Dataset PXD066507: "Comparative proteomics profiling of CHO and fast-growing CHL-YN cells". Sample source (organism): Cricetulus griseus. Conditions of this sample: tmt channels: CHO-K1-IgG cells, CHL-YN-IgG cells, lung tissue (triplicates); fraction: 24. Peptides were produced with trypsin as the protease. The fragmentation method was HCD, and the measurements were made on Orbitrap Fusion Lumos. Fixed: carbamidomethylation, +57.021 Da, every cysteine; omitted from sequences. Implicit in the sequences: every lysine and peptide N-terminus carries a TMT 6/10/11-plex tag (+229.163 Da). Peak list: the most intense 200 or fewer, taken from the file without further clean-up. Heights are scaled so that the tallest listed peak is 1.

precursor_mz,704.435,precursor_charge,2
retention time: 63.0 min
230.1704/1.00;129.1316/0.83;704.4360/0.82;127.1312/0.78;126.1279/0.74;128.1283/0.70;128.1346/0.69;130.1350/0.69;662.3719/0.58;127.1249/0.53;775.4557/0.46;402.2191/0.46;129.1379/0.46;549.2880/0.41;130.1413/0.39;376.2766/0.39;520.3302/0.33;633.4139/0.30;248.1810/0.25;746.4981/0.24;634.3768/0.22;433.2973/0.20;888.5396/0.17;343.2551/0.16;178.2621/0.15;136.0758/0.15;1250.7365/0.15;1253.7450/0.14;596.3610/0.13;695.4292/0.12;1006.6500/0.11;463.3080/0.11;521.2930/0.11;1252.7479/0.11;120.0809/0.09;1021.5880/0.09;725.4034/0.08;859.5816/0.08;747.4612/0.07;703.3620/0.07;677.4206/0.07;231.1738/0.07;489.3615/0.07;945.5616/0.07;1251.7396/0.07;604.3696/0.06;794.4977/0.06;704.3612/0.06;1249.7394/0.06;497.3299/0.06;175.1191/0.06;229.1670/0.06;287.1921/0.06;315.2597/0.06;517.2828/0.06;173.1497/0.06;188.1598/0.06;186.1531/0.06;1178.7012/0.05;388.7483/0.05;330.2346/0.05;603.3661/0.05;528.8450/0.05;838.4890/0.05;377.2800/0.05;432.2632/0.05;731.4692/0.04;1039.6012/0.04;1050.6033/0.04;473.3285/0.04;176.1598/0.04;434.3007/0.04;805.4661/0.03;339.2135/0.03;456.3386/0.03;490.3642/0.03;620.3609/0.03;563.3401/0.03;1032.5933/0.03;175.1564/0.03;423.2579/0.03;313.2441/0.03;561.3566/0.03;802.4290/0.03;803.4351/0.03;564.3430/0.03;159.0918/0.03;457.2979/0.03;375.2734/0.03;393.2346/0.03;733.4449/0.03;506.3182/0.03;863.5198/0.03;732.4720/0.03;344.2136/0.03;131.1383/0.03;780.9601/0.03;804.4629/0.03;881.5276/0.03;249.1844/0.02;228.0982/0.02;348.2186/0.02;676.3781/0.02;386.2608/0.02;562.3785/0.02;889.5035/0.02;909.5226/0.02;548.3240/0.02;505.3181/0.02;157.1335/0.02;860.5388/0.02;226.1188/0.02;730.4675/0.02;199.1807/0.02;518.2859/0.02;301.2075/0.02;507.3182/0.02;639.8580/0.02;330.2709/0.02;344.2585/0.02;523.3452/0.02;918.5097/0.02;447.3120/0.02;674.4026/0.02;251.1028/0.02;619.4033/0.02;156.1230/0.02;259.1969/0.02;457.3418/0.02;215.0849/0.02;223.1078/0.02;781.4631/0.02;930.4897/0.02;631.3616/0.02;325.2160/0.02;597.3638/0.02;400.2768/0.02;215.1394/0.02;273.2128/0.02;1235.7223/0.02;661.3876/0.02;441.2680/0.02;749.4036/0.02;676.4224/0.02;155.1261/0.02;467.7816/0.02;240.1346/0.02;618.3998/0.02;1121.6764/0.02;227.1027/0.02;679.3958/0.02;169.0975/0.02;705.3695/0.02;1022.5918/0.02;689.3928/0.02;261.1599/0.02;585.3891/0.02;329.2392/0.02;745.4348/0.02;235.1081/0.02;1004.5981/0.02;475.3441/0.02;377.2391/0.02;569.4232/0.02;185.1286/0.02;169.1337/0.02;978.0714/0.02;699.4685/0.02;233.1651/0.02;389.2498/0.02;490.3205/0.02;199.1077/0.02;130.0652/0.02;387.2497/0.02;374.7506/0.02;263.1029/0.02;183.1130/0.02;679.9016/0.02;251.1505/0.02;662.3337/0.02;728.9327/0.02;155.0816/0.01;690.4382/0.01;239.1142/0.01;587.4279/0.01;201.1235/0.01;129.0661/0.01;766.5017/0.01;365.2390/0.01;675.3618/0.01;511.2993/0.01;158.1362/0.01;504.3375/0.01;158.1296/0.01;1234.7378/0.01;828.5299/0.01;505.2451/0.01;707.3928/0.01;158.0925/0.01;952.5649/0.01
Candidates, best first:
1. GDFIIIGSK | 0.99
Formula: C60[13C]8H112N12[15N]2O17; Theoretical neutral mass: 1406.8539 Da; Matched intensity: 69%; Bond coverage: 8 of 8; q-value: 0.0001; Protein: Acylglycerol kinase, mitochondrial (Agk, G3HGK7); Location: 342-350; Protein's organism: Cricetulus griseus; Stretches of unproven order: none
Marked peaks: whole tag 230.1704; reporter ion 129.1316; p(2+) 704.4360; reporter ion 127.1312; reporter ion 126.1279; reporter ion 128.1283; reporter ion 128.1346; reporter ion 130.1350; b4 662.3719; reporter ion 127.1249; b5 775.4557; b2 402.2191; reporter ion 129.1379; b3 549.2880; reporter ion 130.1413; y1 376.2766; y3 520.3302; y4 633.4139; y5 746.4981; a4 634.3768; b6 888.5396; p-H2O(2+) 695.4292; y7 1006.6500; y2 463.3080; a3 521.2930; immonium F 120.0809; y6 859.5816; a5 747.4612; whole tag isotope 231.1738; b7 945.5616; b1 287.1921; y1 isotope 377.2800; b8 1032.5933; reporter ion 131.1383; a1 259.1969; y8 1121.6764; internal FI 261.1599; internal DF-CO 235.1081; a8 1004.5981; internal FI-CO 233.1651; internal DF 263.1029; y5-NH3(2+) 365.2390
Likely co-fragmented peptide: LYLADPMK, charge 2, m/z 704.92; its peaks: b2 506.3182; y2 507.3182; y3 604.3696; b3 619.4033; b4 690.4382; b5 805.4661